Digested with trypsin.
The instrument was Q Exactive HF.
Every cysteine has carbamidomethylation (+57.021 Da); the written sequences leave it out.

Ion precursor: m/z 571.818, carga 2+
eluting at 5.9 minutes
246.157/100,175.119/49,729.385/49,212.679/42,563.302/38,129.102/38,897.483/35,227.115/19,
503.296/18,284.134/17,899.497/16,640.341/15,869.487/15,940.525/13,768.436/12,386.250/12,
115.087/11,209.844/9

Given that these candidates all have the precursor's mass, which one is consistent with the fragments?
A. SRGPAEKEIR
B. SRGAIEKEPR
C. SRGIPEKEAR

C fits best. The b and y ion matches total 2 for A, 2 for B and 8 for C.

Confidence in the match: 99%
Labelled peaks: 175.119 = y_1 | 246.157 = y_2 | 503.296 = y_4 | 729.385 = y_6 | 899.497 = y_8 | 640.341 = b_6 | 768.436 = b_7 | 897.483 = b_8 | 227.115 = b_2-NH3 | 284.134 = b_3-NH3 | 869.487 = a_8 | 563.302 = precursor-NH3(2+)